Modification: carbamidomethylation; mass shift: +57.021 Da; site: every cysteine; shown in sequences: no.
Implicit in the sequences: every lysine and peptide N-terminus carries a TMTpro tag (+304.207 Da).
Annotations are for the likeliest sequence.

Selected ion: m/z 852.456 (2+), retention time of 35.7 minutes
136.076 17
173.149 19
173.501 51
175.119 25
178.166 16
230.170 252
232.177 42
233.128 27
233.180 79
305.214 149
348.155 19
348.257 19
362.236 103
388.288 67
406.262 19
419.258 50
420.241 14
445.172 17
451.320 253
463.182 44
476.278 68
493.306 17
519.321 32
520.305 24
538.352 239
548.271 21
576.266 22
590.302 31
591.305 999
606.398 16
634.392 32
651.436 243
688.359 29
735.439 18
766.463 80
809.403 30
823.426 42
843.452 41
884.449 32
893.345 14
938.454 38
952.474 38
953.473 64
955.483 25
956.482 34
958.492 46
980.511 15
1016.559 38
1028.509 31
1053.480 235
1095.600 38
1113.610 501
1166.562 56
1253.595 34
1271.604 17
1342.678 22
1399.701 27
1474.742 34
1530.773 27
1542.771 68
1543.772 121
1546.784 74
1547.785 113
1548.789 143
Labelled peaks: 136.076 = Y immonium, 305.214 = cleaved tag, 348.155 = internal PYS, 362.236 = b(1), 419.258 = b(2), 451.320 = y(1), 463.182 = internal DPYS, 476.278 = b(3), 538.352 = y(2), 576.266 = internal PYSDL, 591.305 = b(4), 651.436 = y(3), 688.359 = b(5), 766.463 = y(4), 843.452 = prec-H2O(2+), 938.454 = b(7), 1016.559 = y(6), 1053.480 = b(8), 1095.600 = y(7)-H2O, 1113.610 = y(7), 1166.562 = b(9), 1253.595 = b(10), 1342.678 = y(10)
Leading candidate: GGGDPYSDLSK, high
PTMs: only the fixed ones
Intensity explained: 64%
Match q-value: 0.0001
Residues whose order the peaks leave open: Y6-S7

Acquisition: Organism of origin: Rattus norvegicus. The sample was digested using trypsin. Recorded with HCD fragmentation (instrument: Orbitrap Fusion).